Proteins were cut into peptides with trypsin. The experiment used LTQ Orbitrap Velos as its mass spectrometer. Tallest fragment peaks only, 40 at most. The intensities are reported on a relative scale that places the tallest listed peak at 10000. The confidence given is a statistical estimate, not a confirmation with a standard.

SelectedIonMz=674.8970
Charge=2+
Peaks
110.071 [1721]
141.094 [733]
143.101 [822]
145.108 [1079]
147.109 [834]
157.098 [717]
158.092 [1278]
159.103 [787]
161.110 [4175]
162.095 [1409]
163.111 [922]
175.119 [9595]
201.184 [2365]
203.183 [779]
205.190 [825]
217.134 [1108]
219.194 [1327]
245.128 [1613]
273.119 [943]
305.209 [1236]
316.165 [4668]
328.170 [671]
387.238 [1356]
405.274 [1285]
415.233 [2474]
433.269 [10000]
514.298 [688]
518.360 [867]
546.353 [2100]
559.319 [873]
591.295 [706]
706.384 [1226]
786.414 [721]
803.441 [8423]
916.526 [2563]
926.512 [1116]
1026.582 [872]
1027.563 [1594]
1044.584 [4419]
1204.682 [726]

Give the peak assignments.
158.092: y1-NH3, 175.119: y1, 217.134: internal PF-CO, 245.128: internal PF, 273.119: y2-NH3, 316.165: internal PFA, 405.274: a1, 415.233: internal PFAV, 433.269: b1, 514.298: internal PFAVV, 518.360: a2, 546.353: b2, 559.319: y5, 706.384: y6, 786.414: y7-NH3, 803.441: y7, 916.526: y8

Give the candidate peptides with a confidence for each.
[+304.2054]-QIPFAVVDR, almost certain